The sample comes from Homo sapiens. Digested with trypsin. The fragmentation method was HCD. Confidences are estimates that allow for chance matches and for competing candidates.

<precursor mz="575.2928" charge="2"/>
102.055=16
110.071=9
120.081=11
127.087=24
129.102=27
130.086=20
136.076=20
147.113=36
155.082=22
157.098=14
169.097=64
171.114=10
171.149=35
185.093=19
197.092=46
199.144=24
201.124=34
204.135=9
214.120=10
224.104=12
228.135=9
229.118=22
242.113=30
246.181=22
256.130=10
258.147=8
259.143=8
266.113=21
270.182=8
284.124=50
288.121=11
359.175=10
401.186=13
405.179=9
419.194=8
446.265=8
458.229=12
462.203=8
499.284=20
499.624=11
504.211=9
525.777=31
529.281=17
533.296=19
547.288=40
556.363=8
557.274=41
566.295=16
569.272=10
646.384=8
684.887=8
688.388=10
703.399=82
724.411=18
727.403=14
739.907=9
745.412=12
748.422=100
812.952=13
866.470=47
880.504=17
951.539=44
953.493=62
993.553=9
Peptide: (ac)-GPSYGLSAEVK, 99%
Precursor error: -0.3 ppm
Bonds covered: 9 of 10
Observed mass: 1148.571 Da
Residues the ladder does not order: A8-E9
Marked peaks:
  102.055 immonium E
  129.102 y1-H2O
  130.086 y1-NH3
  136.076 immonium Y
  147.113 y1
  157.098 internal-PS-CO
  169.097 a2
  171.114 internal-GL
  185.093 internal-PS
  197.092 b2
  201.124 internal-LS
  229.118 internal-EV
  246.181 y2
  256.130 a3
  258.147 y5-H2O(2+)
  266.113 b3-H2O
  284.124 b3
  288.121 internal-SAE
  405.179 internal-PSYG
  446.265 y4
  504.211 b5
  525.777 y10(2+)
  533.296 y5
  566.295 parent-H2O(2+)
  646.384 y6
  703.399 y7
  866.470 y8
  953.493 y9